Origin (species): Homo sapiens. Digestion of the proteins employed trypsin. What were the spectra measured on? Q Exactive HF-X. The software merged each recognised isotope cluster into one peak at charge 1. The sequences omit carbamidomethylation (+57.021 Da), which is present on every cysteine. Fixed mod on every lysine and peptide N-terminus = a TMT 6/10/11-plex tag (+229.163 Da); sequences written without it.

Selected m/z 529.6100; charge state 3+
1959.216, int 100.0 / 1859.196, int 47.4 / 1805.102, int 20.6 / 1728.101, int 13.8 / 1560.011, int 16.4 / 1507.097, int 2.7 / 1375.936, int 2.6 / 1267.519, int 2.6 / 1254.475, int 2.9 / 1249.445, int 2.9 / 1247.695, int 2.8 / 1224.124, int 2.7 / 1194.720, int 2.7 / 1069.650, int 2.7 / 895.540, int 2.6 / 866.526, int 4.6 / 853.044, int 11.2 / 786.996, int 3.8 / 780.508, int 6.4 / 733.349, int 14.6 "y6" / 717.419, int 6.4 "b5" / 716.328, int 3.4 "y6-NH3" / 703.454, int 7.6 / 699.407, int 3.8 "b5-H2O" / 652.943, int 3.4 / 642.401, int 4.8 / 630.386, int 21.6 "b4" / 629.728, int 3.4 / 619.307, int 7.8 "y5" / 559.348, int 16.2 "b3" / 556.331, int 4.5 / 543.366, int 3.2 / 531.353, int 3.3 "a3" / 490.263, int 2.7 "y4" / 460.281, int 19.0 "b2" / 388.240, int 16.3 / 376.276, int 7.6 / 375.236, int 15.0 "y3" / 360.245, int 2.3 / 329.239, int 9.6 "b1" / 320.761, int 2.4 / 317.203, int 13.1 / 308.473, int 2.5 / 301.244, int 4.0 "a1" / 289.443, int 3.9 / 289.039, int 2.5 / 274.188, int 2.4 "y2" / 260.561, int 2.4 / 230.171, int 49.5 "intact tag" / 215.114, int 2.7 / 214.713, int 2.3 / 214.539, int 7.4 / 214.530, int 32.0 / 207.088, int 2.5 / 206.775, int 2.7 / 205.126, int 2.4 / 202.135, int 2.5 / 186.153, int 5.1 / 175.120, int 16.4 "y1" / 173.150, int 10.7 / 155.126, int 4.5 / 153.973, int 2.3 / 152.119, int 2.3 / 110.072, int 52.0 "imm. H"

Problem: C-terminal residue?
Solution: Arginine, written R.

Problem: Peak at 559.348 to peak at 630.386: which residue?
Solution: Taking the difference yields 71.038, in agreement with alanine (A), residue mass 71.037.

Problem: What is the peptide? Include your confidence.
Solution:
  VMVASHNEDTVR - 99%